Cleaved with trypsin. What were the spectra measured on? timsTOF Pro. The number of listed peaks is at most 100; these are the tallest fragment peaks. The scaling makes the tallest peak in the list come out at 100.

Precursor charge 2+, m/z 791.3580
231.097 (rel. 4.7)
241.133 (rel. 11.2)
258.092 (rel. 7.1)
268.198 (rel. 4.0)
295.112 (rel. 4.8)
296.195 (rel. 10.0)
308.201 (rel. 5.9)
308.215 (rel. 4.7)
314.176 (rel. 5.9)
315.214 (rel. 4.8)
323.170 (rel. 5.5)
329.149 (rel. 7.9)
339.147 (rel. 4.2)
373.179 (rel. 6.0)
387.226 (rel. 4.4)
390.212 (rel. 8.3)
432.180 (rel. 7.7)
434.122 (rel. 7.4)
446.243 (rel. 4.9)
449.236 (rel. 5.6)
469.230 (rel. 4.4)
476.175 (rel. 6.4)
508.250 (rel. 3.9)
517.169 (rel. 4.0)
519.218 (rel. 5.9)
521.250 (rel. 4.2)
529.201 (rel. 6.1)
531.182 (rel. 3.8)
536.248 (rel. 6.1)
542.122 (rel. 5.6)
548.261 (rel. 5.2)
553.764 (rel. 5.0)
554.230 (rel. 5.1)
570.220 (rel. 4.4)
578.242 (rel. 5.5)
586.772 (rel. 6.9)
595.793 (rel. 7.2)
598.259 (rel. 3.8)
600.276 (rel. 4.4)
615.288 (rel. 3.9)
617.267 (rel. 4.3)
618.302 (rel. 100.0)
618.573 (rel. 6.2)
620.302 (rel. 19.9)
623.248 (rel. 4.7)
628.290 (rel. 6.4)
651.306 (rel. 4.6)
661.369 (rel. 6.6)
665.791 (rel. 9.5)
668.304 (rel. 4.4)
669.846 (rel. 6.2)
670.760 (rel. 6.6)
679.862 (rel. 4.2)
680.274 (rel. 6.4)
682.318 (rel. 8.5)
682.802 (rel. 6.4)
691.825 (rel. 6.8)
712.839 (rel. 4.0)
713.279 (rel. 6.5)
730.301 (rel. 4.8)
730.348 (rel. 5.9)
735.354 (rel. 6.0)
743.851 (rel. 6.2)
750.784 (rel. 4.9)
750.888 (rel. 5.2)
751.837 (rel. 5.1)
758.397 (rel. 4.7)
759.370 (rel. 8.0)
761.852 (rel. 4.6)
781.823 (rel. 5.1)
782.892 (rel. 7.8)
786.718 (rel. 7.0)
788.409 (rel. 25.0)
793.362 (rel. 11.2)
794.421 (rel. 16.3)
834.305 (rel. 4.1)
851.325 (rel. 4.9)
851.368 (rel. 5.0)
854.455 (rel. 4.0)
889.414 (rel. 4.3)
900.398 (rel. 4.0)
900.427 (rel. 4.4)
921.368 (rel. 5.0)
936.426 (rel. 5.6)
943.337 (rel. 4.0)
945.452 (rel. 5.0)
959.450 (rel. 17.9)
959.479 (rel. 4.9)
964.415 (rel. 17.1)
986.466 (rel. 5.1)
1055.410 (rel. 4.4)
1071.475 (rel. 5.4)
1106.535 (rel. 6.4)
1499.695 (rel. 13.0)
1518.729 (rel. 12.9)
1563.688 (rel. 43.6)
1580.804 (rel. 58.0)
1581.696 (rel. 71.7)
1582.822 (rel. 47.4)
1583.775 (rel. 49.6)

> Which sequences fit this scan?
AEQM(ox)FGNGLPMNTR - near certain

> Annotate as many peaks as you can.
329.149,b3
373.179,y3-NH3
390.212,y3
476.175,b4
521.250,y4
553.764,y10(2+)
618.302,y5
623.248,b5
680.274,b6
682.318,y12-H2O(2+)
682.802,y12-NH3(2+)
788.409,y7
834.305,b8-NH3
851.325,b8
936.426,a9
959.479,y9
964.415,b9
1106.535,y10

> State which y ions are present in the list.
y3, y4, y5, y7, y9 and y10.